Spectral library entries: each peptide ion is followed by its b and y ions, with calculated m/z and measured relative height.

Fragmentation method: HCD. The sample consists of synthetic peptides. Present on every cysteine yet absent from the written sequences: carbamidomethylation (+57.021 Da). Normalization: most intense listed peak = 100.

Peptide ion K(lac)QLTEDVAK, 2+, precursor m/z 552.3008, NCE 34
147.113: 30% [y1+]
218.150: 99% [y2+]
272.160: 2% [b4++]
317.218: 20% [y3+]
329.182: 65% [b2+]
432.245: 13% [y4+]
442.266: 15% [b3+]
561.288: 12% [y5+]
662.336: 43% [y6+]
775.420: 100% [y7+]
787.383: 8% [b6+]
886.452: 24% [b7+]
903.478: 19% [y8+]

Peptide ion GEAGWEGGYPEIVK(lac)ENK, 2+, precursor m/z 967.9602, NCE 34
147.113: 12% [y1+]
187.071: 28% [b2+]
258.108: 16% [b3+]
261.156: 24% [y2+]
315.130: 11% [b4+]
390.198: 10% [y3+]
501.209: 10% [b5+]
590.314: 86% [y4+]
630.252: 5% [b6+]
687.273: 3% [b7+]
689.383: 43% [y5+]
802.467: 17% [y6+]
931.509: 4% [y7+]
1028.562: 100% [y8+]
1191.626: 11% [y9+]
1248.647: 14% [y10+]
1305.668: 43% [y11+]
1434.711: 22% [y12+]

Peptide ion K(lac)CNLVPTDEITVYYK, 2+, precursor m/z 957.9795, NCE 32
147.113: 8% [y1+]
310.176: 7% [y2+]
473.239: 19% [y3+]
475.197: 1% [b3+]
572.308: 8% [y4+]
614.808: 1% [y10++]
673.356: 13% [y5+]
721.863: 1% [b12++]
857.921: 1% [y14++]
884.927: 1% [b14++]
915.482: 4% [y7+]
1030.509: 4% [y8+]
1131.557: 3% [y9+]
1228.610: 100% [y10+]
1327.678: 12% [y11+]
1343.651: 1% [b11+]
1440.762: 4% [y12+]
1554.805: 5% [y13+]

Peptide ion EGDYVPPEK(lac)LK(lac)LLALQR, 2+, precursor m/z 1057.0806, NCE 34
175.119: 40% [y1+]
302.098: 24% [b3+]
303.178: 6% [y2+]
416.262: 5% [y3+]
465.162: 7% [b4+]
487.299: 14% [y4+]
600.383: 8% [y5+]
713.467: 9% [y6+]
726.943: 18% [y11++]
775.469: 66% [y12++]
913.583: 17% [y7+]
1026.667: 12% [y8+]
1226.783: 12% [y9+]
1355.826: 11% [y10+]
1452.878: 22% [y11+]
1549.931: 100% [y12+]

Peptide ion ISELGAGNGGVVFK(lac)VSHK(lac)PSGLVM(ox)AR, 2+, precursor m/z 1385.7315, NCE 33
175.119: 22% [y1+]
330.166: 14% [b3+]
662.365: 12% [y6+]
846.450: 100% [y8+]
1015.049: 13% [y18++]
1046.566: 18% [y9+]
1183.625: 17% [y10+]
1270.657: 27% [y11+]
1369.726: 27% [y12+]
1569.842: 17% [y13+]

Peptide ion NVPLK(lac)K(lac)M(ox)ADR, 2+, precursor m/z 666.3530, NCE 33
175.119: 17% [y1+]
214.119: 14% [b2+]
290.146: 4% [y2+]
311.171: 2% [b3+]
361.183: 6% [y3+]
454.729: 7% [y6++]
508.218: 8% [y4+]
511.271: 5% [y7++]
559.797: 100% [y8++]
609.332: 1% [y9++]
624.372: 1% [b5+]
708.334: 22% [y5+]
908.451: 27% [y6+]
1021.535: 14% [y7+]
1118.587: 73% [y8+]

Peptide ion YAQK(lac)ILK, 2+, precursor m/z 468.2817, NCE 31
147.113: 51% [y1+]
235.108: 46% [b2+]
260.197: 33% [y2+]
282.145: 1% [b4++]
338.687: 1% [b5++]
351.231: 9% [y5++]
363.166: 9% [b3+]
373.281: 19% [y3+]
386.750: 3% [y6++]
395.229: 1% [b6++]
563.282: 12% [b4+]
573.397: 36% [y4+]
676.366: 9% [b5+]
701.456: 88% [y5+]
772.493: 100% [y6+]
789.451: 4% [b6+]

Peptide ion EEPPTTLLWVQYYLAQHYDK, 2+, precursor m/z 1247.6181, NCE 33
147.113: 24% [y1+]
259.092: 41% [b2+]
262.140: 14% [y2+]
425.203: 35% [y3+]
562.262: 100% [y4+]
655.293: 18% [b6+]
690.321: 29% [y5+]
761.358: 77% [y6+]
768.377: 35% [b7+]
874.442: 46% [y7+]
881.461: 32% [b8+]
1037.505: 31% [y8+]
1067.541: 20% [b9+]
1070.049: 9% [y17++]
1118.575: 90% [y18++]
1200.568: 46% [y9+]
1328.627: 48% [y10+]
1427.695: 65% [y11+]
1613.775: 64% [y12+]
1726.859: 42% [y13+]
1839.943: 12% [y14+]

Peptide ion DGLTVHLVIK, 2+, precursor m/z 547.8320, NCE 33
147.113: 100% [y1+]
173.056: 16% [b2+]
260.197: 26% [y2+]
286.140: 19% [b3+]
305.208: 6% [y5++]
354.742: 3% [y6++]
359.265: 10% [y3+]
387.187: 15% [b4+]
405.266: 19% [y7++]
461.808: 8% [y8++]
472.349: 19% [y4+]
486.256: 2% [b5+]
490.319: 9% [y9++]
609.408: 43% [y5+]
623.315: 15% [b6+]
708.477: 31% [y6+]
736.399: 21% [b7+]
809.524: 63% [y7+]
835.467: 23% [b8+]
922.608: 4% [y8+]
948.551: 7% [b9+]

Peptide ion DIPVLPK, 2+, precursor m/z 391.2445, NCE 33
147.113: 25% [y1+]
229.118: 8% [b2+]
244.166: 100% [y2+]
277.189: 23% [y5++]
357.250: 30% [y3+]
456.318: 10% [y4+]
553.371: 28% [y5+]

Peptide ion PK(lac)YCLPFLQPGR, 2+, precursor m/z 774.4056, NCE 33
175.119: 86% [y1+]
298.176: 79% [b2+]
329.193: 38% [y3+]
457.252: 13% [y4+]
461.239: 22% [b3+]
489.741: 22% [b7++]
570.336: 7% [y5+]
717.404: 6% [y6+]
814.457: 100% [y7+]
927.541: 21% [y8+]

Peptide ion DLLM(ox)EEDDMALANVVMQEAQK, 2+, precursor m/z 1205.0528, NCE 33
147.113: 67% [y1+]
229.118: 37% [b2+]
275.171: 28% [y2+]
342.202: 100% [b3+]
489.238: 24% [b4+]
734.350: 35% [y6+]
833.419: 29% [y7+]
1117.567: 28% [y10+]